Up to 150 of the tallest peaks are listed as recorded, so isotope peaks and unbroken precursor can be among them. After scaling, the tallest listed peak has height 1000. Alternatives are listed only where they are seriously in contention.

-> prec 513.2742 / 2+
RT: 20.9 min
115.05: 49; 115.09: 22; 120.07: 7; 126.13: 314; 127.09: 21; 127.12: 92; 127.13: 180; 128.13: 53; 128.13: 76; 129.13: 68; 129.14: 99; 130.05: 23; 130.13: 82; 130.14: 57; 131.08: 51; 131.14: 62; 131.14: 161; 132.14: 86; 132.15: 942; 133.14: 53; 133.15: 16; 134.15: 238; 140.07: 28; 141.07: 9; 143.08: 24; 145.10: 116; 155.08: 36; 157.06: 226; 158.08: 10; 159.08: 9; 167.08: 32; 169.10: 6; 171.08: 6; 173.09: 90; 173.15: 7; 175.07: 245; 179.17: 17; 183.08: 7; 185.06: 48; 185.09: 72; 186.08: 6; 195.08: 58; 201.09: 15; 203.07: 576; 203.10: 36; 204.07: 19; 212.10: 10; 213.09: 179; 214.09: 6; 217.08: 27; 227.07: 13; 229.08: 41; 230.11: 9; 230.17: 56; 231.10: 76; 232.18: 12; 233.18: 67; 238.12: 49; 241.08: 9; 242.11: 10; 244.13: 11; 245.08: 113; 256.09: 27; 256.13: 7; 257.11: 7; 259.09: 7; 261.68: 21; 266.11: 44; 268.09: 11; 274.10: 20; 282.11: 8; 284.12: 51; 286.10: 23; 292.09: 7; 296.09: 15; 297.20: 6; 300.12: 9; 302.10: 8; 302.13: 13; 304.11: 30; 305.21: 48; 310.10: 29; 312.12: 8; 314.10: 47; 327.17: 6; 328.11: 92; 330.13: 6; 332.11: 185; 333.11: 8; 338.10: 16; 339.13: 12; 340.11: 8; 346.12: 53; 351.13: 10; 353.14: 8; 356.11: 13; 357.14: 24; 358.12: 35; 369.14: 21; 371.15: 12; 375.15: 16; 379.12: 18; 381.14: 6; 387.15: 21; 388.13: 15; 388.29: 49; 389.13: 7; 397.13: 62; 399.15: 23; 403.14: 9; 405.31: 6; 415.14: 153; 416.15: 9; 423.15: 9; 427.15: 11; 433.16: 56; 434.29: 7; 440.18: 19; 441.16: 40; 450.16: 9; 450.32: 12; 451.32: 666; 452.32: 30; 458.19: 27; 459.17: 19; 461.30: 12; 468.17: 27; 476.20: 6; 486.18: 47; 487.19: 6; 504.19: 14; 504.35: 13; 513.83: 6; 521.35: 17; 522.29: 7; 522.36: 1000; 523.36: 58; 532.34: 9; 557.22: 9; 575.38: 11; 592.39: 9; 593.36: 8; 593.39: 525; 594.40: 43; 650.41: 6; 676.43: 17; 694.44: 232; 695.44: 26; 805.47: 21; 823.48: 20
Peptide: SDETAAK(+304.21)
Reliability: 98%
Error: -2.2 ppm; Share of listed intensity explained: 81%; Cleavages seen: 5 of 6; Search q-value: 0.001; Source protein: Heat shock protein beta-1 (HSPB1, P04792); Residues: 199-205; Organism: Homo sapiens; Precursor neutral mass: 1024.534 Da
Peak annotations: 115.09: int(AA-CO), 126.13: reporter ion, 127.12: reporter ion, 127.13: reporter ion, 128.13: reporter ion, 128.13: reporter ion, 129.13: reporter ion, 129.14: reporter ion, 130.13: reporter ion, 130.14: reporter ion, 131.14: reporter ion, 131.14: reporter ion, 132.14: reporter ion, 132.15: reporter ion, 133.14: reporter ion, 133.15: reporter ion, 134.15: reporter ion, 143.08: int(AA), 145.10: int(TA-CO), 155.08: int(TA-H2O), 173.09: int(TA), 175.07: a2, 185.06: b2-H2O, 203.07: b2, 203.10: int(ET-CO), 204.07: b2 M+1, 213.09: int(ET-H2O), 214.09: int(ET-H2O) M+1, 217.08: int(DE-CO), 227.07: int(DE-H2O), 231.10: int(ET), 244.13: int(TAA), 245.08: int(DE), 284.12: int(ETA-H2O), 302.13: int(ETA), 304.11: a3, 305.21: intact tag, 314.10: b3-H2O, 328.11: int(DET-H2O), 332.11: b3, 333.11: b3 M+1, 346.12: int(DET), 415.14: b4-H2O, 416.15: b4-H2O M+1, 433.16: b4, 434.29: y1-NH3, 451.32: y1, 452.32: y1 M+1, 476.20: a5, 486.18: b5-H2O, 487.19: b5-H2O M+1, 504.19: b5, 504.35: y2-H2O, 522.36: y2, 523.36: y2 M+1, 557.22: b6-H2O, 575.38: y3-H2O, 593.39: y3, 594.40: y3 M+1, 676.43: y4-H2O, 694.44: y4, 695.44: y4 M+1, 805.47: y5-H2O, 823.48: y5

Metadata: In terms of species, the sample is from Homo sapiens. The proteins had been digested by trypsin. These are HCD spectra acquired on Orbitrap Exploris 480.